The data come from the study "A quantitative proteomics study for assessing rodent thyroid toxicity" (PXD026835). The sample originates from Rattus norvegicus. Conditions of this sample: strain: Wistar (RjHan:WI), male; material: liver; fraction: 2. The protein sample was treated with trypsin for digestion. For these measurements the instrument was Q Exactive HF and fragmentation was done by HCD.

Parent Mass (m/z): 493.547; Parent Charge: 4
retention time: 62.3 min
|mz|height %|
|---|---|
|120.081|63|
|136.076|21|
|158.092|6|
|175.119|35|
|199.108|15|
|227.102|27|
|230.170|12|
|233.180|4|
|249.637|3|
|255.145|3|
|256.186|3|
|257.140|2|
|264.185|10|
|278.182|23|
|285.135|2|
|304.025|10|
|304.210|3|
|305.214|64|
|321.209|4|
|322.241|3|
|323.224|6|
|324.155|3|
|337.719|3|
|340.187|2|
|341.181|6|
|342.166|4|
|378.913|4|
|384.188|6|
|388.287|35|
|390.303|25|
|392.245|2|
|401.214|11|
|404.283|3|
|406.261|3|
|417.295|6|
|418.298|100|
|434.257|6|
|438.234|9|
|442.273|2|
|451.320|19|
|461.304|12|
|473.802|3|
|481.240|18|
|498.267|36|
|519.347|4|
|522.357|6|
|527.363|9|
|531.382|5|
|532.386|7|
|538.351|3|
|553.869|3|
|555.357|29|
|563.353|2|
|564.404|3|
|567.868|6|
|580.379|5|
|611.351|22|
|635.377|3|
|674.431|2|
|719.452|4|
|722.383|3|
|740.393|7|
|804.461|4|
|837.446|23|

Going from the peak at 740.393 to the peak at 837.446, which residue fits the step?
A gap of 97.053 fits proline (P), residue mass 97.053.

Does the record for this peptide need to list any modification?
Yes, the peptide carries a TMTpro tag on the N-terminus and a TMTpro tag on K4.

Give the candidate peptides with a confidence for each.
{"(tmtpro)-IHFK(tmtpro)PELPPER": "near certain, 99%"}

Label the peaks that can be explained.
{"F immonium": 120.081, "y1-NH3+": 158.092, "y1+": 175.119, "PE-CO internal": 199.108, "PE internal": 227.102, "y4++": 249.637, "HF-CO internal": 257.140, "b2++": 278.182, "HF internal": 285.135, "cleaved tag": 305.214, "PPE internal": 324.155, "PEL internal": 340.187, "b4+++": 378.913, "y3-NH3+": 384.188, "a1+": 390.303, "y3+": 401.214, "b1+": 418.298, "y4-NH3+": 481.240, "y4+": 498.267, "a2+": 527.363, "b2+": 555.357, "b4++": 567.868, "FK(tmtpro) internal": 580.379, "y5+": 611.351, "y8++": 635.377, "a3+": 674.431, "y6-H2O+": 722.383, "y6+": 740.393, "y7+": 837.446}

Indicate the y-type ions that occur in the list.
y1, y3, y4, y5, y6, y7 and y8.

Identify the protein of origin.
Amine oxidase [flavin-containing] A (Maoa, P21396), residues 281 to 291.

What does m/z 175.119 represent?
Ion: y1+. m/z: 175.119. Corresponds to the last residue (R), charge 1+.

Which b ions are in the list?
b1, b2 and b4.